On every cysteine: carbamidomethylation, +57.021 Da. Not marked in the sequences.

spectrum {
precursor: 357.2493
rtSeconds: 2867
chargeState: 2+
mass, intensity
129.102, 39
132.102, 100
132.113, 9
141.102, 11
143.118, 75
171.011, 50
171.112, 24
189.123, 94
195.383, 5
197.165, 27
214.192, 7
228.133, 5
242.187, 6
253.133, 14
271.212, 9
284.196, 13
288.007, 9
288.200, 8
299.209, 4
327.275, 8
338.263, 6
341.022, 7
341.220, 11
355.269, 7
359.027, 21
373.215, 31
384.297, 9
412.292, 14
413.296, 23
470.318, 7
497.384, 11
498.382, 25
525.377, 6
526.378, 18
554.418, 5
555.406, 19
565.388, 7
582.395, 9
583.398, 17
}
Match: KILGLGL
Match probability: 0.95
Molecular formula: C34H64N8O8
Calculated monoisotopic mass: 712.4847 Da
Precursor mass error: -0.9 ppm
Intensity explained: 42%
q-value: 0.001
Protein match: Propionyl CoA carboxylase beta subunit (lpg1827, Q5ZUH1)
Neutral mass: 712.484 Da
Specificity: one end was not made by the enzyme
Annotated peaks: y1 at 132.102, y2-H2O at 171.112, y2 at 189.123, a2 at 214.192, int GLG at 228.133, b2 at 242.187, y3-H2O at 284.196, a3 at 327.275, y4-H2O at 341.220, b3 at 355.269, a4 at 384.297, b4 at 412.292, a5 at 497.384, b5 at 525.377, b6 at 582.395

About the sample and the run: Species listed for the study: Legionella pneumophila subsp. pneumophila and Legionella pneumophila subsp. pneumophila str. Philadelphia 1. Experimental condition: strain: Philadelphia 1 (ATCC 33152); extract: StrepXT affinity purification, SDS-PAGE gel band. Digestion: trypsin. Recorded on Orbitrap Exploris 240.